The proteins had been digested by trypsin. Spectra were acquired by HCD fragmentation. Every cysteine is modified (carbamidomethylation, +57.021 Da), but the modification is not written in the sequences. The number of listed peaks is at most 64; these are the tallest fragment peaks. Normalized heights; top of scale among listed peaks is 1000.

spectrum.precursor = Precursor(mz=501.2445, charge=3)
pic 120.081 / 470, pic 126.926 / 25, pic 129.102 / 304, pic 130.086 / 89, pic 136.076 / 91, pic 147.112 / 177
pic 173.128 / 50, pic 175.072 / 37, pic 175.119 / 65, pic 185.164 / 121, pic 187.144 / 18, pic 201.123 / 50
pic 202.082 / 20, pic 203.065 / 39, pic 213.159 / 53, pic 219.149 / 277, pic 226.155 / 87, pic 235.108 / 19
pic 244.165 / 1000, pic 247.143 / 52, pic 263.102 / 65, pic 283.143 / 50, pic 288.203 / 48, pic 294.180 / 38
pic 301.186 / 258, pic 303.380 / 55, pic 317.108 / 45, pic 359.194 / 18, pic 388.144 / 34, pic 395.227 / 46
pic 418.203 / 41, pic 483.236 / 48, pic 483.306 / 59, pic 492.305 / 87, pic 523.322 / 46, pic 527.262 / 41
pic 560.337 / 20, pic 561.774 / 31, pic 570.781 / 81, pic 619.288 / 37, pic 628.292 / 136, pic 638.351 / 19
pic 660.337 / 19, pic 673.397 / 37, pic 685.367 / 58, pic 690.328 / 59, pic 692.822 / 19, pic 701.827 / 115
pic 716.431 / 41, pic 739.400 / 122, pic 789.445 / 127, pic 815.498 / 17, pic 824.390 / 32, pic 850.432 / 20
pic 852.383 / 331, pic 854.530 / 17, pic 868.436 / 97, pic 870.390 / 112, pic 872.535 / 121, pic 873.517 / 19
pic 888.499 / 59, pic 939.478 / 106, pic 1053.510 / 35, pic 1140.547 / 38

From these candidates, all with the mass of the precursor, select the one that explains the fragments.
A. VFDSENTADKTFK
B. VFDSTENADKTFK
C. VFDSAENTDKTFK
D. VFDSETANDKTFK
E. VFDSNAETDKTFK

Best fit: E

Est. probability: 99%
Peak identities: 120.081 is immonium F, 129.102 is y1-H2O+, 130.086 is y1-NH3+, 147.112 is y1+, 219.149 is a2+, 247.143 is b2+, 294.180 is y2+, 317.108 is internal-DSN, 388.144 is internal-DSNA, 395.227 is y3+, 523.322 is y4+, 527.262 is y9++, 561.774 is y10-H2O++, 570.781 is y10++, 619.288 is y11-H2O++, 628.292 is y11++, 638.351 is y5+, 692.822 is y12-H2O++, 701.827 is y12++, 739.400 is y6+, 850.432 is y7-H2O+, 868.436 is y7+, 939.478 is y8+, 1053.510 is y9+, 1140.547 is y10+